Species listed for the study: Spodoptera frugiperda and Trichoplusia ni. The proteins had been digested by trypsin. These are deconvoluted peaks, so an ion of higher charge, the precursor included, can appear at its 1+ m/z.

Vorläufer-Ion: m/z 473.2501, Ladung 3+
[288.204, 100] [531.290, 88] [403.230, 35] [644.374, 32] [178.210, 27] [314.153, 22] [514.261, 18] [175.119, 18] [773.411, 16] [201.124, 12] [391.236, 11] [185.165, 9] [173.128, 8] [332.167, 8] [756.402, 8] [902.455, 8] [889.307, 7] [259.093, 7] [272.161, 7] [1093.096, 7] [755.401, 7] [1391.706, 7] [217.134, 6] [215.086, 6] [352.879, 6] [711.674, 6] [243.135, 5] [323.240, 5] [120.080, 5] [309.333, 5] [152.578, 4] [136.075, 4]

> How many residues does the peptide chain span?
12 amino acid residues.

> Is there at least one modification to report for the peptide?
No, nothing to report.

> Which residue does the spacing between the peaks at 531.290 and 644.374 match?
A difference of 113.084 is observed; it matches leucine or isoleucine (L/I), residue mass 113.084.

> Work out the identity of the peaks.
ion	m/z
y1 +R	175.119
y2 +L	288.204
y3 +D	403.230
y4 +Q	531.290
y5 +L	644.374
y6 +E	773.411
y7 +E	902.455
b3 +MTV	332.167
y4-NH3	514.261
y6-H2O	755.401
b2-H2O	215.086
b3-H2O	314.153
internal TV-CO	173.128
internal TV	201.124
internal LE	243.135
internal EE	259.093
internal TVA	272.161

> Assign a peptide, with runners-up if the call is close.
MTVALEELQDLR
Estimated confidence: 99%